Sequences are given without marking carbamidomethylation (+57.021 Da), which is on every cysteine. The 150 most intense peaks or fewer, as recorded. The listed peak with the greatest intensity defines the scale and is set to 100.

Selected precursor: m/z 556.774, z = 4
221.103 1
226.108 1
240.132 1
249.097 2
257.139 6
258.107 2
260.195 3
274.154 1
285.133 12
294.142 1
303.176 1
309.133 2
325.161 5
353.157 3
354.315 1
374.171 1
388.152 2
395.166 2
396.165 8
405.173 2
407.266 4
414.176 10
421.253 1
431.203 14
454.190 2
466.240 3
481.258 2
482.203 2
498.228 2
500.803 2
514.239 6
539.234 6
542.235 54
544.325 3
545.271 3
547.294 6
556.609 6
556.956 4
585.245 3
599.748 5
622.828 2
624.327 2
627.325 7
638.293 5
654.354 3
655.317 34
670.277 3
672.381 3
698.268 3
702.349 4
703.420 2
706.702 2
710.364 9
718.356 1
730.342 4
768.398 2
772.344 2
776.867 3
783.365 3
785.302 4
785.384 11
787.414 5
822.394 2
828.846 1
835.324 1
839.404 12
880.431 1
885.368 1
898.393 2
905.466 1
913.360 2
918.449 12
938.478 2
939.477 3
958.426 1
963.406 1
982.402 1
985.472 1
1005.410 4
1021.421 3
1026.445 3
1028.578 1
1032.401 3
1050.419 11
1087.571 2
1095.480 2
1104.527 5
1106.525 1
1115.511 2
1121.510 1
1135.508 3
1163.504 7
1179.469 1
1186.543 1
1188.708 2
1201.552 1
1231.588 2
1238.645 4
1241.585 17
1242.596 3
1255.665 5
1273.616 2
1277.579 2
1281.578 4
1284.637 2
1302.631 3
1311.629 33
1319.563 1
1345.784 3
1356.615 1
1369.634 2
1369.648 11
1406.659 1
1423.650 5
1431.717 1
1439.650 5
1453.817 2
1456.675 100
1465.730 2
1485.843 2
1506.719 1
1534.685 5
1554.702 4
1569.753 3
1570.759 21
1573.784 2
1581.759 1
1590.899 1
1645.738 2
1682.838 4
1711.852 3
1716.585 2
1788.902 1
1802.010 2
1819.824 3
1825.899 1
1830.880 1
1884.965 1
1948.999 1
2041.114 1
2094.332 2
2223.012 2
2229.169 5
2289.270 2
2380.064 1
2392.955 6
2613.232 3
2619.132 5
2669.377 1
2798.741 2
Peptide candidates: {"HFEQLLSGAHWMDQHFLK": "firm, 99%"}
Mods: none
Calculated mass: 2223.0684 Da
Share of listed intensity explained: 49%
Cleavages seen: 14 of 17
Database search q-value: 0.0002
What each peak is: y2 = 260.195, y3 = 407.266, y4 = 544.325, y5 = 672.381, y6 = 787.414, y7 = 918.449, y8 = 1104.527, y9 = 1241.585, y11 = 1369.648, y12 = 1456.675, y13 = 1569.753, y13++ = 785.384, y14 = 1682.838, b2 = 285.133, b3 = 414.176, b4 = 542.235, b5 = 655.317, b6 = 768.398, y12-NH3 = 1439.650, b3-H2O = 396.165, b5-NH3 = 638.293, b13-H2O = 1534.685, a2 = 257.139, a4 = 514.239, a5 = 627.325, internal EQ = 258.107, internal SGAH = 353.157, internal FEQ = 405.173, y9 13C = 1242.596

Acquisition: Sample: Mus musculus. Sample conditions: treatment: proximity-dependent biotinylation of Lima1 interactors; extract: anti-biotin antibody enrichment of biotinylated peptides. The protein sample was treated with trypsin for digestion. The mass spectrometer was timsTOF Pro. Note that fragments of known charge are reported as if singly charged.